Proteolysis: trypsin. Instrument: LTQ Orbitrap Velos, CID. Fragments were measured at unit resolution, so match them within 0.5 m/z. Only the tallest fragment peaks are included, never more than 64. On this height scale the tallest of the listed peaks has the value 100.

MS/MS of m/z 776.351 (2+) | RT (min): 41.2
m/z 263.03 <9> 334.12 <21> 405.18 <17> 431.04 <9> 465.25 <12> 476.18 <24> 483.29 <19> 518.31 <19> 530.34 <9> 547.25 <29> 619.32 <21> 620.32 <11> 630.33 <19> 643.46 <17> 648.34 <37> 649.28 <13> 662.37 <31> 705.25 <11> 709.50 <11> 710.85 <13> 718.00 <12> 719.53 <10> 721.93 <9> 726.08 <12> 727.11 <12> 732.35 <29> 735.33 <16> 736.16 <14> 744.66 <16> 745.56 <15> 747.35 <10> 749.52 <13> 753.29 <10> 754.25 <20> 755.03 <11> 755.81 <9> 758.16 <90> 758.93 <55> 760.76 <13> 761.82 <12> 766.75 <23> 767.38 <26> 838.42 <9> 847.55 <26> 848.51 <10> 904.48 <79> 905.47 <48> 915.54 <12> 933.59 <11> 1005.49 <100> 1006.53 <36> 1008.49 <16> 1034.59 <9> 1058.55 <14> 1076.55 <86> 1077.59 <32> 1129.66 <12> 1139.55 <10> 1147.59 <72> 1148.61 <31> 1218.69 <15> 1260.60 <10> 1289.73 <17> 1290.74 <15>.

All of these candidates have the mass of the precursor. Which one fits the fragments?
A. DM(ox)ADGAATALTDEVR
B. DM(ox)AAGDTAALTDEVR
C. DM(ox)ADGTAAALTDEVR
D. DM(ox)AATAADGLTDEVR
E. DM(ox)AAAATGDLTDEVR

E, which is DM(ox)AAAATGDLTDEVR.

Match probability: 0.99
Fragment matches:
263.03,b2+
334.12,b3+
405.18,b4+
476.18,b5+
518.31,y4+
547.25,b6+
619.32,y5+
620.32,y5+ iso1
630.33,b7-H2O+
648.34,b7+
649.28,b7+ iso1
705.25,b8+
732.35,y6+
767.38,prec-H2O++
847.55,y7+
848.51,y7+ iso1
904.48,y8+
905.47,y8+ iso1
1005.49,y9+
1006.53,y9+ iso1
1034.59,b11+
1058.55,y10-H2O+
1076.55,y10+
1077.59,y10+ iso1
1147.59,y11+
1148.61,y11+ iso1
1218.69,y12+
1260.60,b13-H2O+
1289.73,y13+
1290.74,y13+ iso1